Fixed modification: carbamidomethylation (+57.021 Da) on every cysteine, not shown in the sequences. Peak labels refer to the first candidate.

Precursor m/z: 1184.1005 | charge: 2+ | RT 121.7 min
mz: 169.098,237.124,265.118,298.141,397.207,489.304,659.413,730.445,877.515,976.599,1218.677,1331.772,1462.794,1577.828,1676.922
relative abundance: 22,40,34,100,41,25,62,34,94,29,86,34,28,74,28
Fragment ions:
| m/z | ion |
|---|---|
| 489.304 | y4 |
| 659.413 | y6 +GL |
| 730.445 | y7 +A |
| 877.515 | y8 +F |
| 976.599 | y9 +V |
| 1218.677 | y11 +NQ |
| 1331.772 | y12 +I |
| 1462.794 | y13 +M |
| 1577.828 | y14 +D |
| 1676.922 | y15 +V |
| 265.118 | b2 +TY |
| 237.124 | a2 |
| 169.098 | int(PA) |
| 298.141 | int(EPA) |
| 397.207 | int(PAEV) |
Sequence: TYEPAEVDMINQVFAGLTLQK
Confidence in the match: secure
Runners-up: none
Modifications: none
Molecular formula: C106H167N25O34S
Calculated monoisotopic mass: 2366.1828 Da
Error: +1.5 ppm
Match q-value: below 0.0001
Neutral mass: 2366.186 Da
Order not shown by the fragments: T1-Y2, E3-E6, N11-Q12, G16-L17, T18-K21

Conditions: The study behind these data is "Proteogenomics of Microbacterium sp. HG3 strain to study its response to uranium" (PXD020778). organism=Microbacterium sp. Conditions of this sample: strain: HG3. The protein sample was treated with trypsin for digestion. The spectra were recorded on Q Exactive HF.